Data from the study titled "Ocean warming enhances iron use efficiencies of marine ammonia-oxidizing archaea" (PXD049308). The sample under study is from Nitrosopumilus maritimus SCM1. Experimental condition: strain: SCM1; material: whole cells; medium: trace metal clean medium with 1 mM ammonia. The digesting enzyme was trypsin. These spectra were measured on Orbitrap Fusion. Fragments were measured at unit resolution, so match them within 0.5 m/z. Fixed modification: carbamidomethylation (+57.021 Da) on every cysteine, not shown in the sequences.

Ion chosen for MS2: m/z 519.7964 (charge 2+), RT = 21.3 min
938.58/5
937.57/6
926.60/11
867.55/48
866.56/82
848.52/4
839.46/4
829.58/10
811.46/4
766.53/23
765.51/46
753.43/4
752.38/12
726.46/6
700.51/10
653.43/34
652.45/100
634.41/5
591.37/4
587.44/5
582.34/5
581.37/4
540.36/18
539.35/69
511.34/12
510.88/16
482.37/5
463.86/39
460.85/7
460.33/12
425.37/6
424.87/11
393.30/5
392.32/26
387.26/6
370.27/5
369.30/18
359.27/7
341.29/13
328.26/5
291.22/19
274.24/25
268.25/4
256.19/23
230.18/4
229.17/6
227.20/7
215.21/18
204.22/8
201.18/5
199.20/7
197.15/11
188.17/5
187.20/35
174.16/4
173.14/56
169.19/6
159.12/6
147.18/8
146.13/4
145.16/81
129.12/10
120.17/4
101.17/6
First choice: TATLIFTSGK
Reliability: 0.99
Modifications: none; Precursor error: +2.4 ppm; Explained intensity: 75%; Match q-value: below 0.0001; Protein match: TATA-box-binding protein (tbp, A9A365); Protein positions: 54-63; Species: Nitrosopumilus maritimus
Peak identities: y6 at 652.45; y8 at 866.56; a2 at 145.16; y5 at 539.35; b2 at 173.14; y8 13C at 867.55; y7 at 765.51; y2-NH3 at 187.20; y6 13C at 653.43; y4 at 392.32; b3 at 274.24; b3-H2O at 256.19; y7 13C at 766.53; y3 at 291.22; y5 13C at 540.36; b4-H2O at 369.30; precursor-H2O++ at 510.88; y9-H2O++ at 460.33; y8-H2O++ at 424.87; y1-H2O at 129.12; y2 at 204.22; y1 at 147.18; a4 at 359.27; b4 at 387.26; y9 at 937.57; b5-H2O at 482.37; y4 13C at 393.30; y6-H2O at 634.41; imm(F) at 120.17; y8-H2O at 848.52